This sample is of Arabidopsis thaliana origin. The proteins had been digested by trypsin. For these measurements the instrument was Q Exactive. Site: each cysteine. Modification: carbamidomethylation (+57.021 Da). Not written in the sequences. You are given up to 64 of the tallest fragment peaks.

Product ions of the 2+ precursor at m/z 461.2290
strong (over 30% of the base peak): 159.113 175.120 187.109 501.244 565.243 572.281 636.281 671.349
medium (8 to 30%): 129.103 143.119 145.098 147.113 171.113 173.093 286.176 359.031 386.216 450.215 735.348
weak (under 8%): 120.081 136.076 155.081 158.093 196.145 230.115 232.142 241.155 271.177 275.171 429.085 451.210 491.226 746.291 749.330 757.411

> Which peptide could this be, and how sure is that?
SVVAN(+0.98)GM(+15.99)AR
Confidence in the match: 0.99

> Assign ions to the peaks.
143.119 -> internal-VA-CO; 158.093 -> y1-NH3; 159.113 -> a2; 171.113 -> internal-VA; 175.120 -> y1; 187.109 -> b2; 286.176 -> b3; 386.216 -> y4-CH4SO; 450.215 -> y4; 501.244 -> y5-CH4SO; 565.243 -> y5; 572.281 -> y6-CH4SO; 636.281 -> y6; 671.349 -> y7-CH4SO; 735.348 -> y7

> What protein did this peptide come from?
S-adenosylmethionine synthase 1 (SAM1, P23686), residues 292 to 300 (other genes whose proteins hold it: 4).

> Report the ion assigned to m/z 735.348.
The peak at m/z 735.348 comes from y7, that is, the last 7 residues (VANGMAR), charge 1+.

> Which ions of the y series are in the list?
y1, y4, y5, y6 and y7.